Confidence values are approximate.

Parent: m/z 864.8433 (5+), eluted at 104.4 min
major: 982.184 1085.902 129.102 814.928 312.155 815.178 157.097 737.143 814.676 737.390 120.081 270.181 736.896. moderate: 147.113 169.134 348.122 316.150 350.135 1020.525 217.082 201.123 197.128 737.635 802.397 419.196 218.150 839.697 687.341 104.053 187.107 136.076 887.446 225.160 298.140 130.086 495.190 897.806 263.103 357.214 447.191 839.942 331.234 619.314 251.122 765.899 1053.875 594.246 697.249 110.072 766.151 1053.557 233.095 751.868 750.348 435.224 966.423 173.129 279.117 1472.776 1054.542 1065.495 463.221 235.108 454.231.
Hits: {"GVLSDFMTDVPVDPGVVHRTPVVEGLTEGEEEELRAELAK": "highly likely"}
Modifications: none
Share of listed intensity explained: 68%
From protein: Tumor protein D54 (Tpd52l2, Q9CYZ2)
Position in protein: 16-55
Neutral mass: 4319.180 Da
Stretches of unproven order: G1-V2, D5-F6, T8-D9, P14-V16, V17-E24, G25-L26, G29-E37
Interpreted peaks: 104.05 = immonium M | 110.07 = immonium H | 120.08 = immonium F | 129.10 = a2 | 130.09 = y1-NH3 | 147.11 = y1 | 157.10 = b2 | 169.13 = internal VP-CO | 197.13 = internal VP | 201.12 = y2-NH3 | 217.08 = internal TD | 218.15 = y2 | 233.10 = internal MT | 235.11 = internal DF-CO | 251.12 = internal FM-CO | 263.10 = internal DF | 270.18 = b3 | 279.12 = internal FM | 298.14 = internal LSD-H2O | 312.16 = internal DVP | 316.15 = internal LSD | 331.23 = y3 | 348.12 = internal MTD | 350.14 = internal SDF | 357.21 = b4 | 447.19 = internal MTDV | 454.23 = b5-H2O | 463.22 = internal LSDF | 495.19 = internal DFMT | 619.31 = b6 | 687.34 = y12²⁺ | 750.35 = b7 | 751.87 = y13²⁺ | 802.40 = y14²⁺ | 887.45 = y16²⁺ | 897.81 = y24³⁺ | 966.42 = b9 | 982.18 = y27³⁺ | 1020.53 = y28³⁺ | 1053.56 = y29³⁺ | 1065.50 = b10 | 1085.90 = y30³⁺ | 1472.78 = y27²⁺

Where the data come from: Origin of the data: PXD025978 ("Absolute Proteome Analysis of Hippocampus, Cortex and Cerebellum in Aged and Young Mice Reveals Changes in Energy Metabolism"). Species sampled: Mus musculus. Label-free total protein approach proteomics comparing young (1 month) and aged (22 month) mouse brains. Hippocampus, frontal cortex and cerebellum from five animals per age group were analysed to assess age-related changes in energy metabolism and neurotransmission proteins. The sample: strain: C57BL/10J; extract: SDS lysate, MED FASP LysC and trypsin digest. Peptides were produced with trypsin as the protease. Instrument: Q Exactive HF (fragmentation by HCD).